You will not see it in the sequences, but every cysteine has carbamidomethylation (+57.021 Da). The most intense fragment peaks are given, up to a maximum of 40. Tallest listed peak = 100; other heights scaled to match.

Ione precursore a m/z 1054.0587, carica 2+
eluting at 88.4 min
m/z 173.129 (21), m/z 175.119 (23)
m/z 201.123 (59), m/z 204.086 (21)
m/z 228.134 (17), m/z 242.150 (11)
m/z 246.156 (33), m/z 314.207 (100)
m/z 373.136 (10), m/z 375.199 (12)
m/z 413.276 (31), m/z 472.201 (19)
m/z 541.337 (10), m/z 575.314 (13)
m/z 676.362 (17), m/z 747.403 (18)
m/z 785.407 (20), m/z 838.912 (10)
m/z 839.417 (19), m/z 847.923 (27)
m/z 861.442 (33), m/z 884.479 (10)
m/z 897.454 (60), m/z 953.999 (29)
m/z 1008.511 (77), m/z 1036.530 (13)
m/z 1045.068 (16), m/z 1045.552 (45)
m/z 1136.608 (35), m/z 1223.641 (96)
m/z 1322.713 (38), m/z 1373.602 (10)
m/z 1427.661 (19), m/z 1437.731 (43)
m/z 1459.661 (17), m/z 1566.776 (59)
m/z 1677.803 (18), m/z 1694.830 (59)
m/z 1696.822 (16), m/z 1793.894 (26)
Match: SLIVQEDVSKFNATSLEAR
Assignment confidence: 0.99
Chemical formula: C91H151N25O32; Mass error: +3.4 ppm; Matched intensity: 90%; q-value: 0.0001; Observed mass: 2106.103 Da
What each peak is: y1+ 175.119, y2+ 246.156, y3+ 375.199, y5+ 575.314, y6+ 676.362, y7+ 747.403, y8+ 861.442, y9+ 1008.511, y10+ 1136.608, y11+ 1223.641, y12+ 1322.713, y13+ 1437.731, y14+ 1566.776, y15+ 1694.830, y15++ 847.923, y16+ 1793.894, y16++ 897.454, y17++ 953.999, b2+ 201.123, b3+ 314.207, b4+ 413.276, b5+ 541.337, b7+ 785.407, b8+ 884.479, y15-NH3+ 1677.803, y15-H2O++ 838.912, y15-NH3++ 839.417, a2+ 173.129, precursor-NH3++ 1045.552, VQ internal 228.134, QED internal 373.136, VQED internal 472.201

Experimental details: Proteins were digested with trypsin.